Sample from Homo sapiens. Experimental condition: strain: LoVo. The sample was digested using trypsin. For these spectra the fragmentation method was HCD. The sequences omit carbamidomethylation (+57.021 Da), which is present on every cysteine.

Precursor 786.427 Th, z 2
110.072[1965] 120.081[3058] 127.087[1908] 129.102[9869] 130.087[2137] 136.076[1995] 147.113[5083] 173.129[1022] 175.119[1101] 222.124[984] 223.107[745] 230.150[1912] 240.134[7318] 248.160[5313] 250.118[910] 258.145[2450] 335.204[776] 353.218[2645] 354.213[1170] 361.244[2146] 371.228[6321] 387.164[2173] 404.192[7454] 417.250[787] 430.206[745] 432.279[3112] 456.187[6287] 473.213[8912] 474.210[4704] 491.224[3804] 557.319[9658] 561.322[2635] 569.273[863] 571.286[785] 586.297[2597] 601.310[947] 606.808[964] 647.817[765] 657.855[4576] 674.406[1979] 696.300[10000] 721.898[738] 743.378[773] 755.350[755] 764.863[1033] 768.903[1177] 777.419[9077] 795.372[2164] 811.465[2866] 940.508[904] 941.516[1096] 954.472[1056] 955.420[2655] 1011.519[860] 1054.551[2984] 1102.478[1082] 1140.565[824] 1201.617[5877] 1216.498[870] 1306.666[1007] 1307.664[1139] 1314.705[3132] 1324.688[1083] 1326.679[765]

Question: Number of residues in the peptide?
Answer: 13 residues long.

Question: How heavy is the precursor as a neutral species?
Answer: Subtract 1.00728 from the m/z and multiply the result by 2: 1570.839 Da.

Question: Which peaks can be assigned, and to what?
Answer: {"147.113": "y(1) +K", "248.160": "y(2) +T", "361.244": "y(3) +L", "432.279": "y(4) +A", "561.322": "y(5) +E", "674.406": "y(6) +I", "811.465": "y(7) +H", "940.508": "y(8) +E", "1054.551": "y(9) +N", "1201.617": "y(10) +F", "601.310": "y(10)(2+)", "1314.705": "y(11) +L", "657.855": "y(11)(2+)", "721.898": "y(12)(2+) +K", "258.145": "b(2) +EK", "371.228": "b(3) +L", "1011.519": "b(8)", "1140.565": "b(9) +E", "1324.688": "b(11) +AL", "129.102": "y(1)-H2O", "130.087": "y(1)-NH3", "240.134": "b(2)-H2O", "353.218": "b(3)-H2O", "1306.666": "b(11)-H2O", "1307.664": "b(11)-NH3", "230.150": "a(2)", "777.419": "prec-H2O(2+)", "110.072": "imm(H)", "120.081": "imm(F)"}

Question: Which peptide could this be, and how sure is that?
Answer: EKLFNEHIEALTK (99%)

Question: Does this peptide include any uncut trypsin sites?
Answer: Cleavage did not occur after K2; the total is 1.

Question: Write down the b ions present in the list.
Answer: b2, b3, b8, b9 and b11.

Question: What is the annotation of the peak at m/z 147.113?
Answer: The peak at m/z 147.113 is y(1): the last residue (K), charge 1+.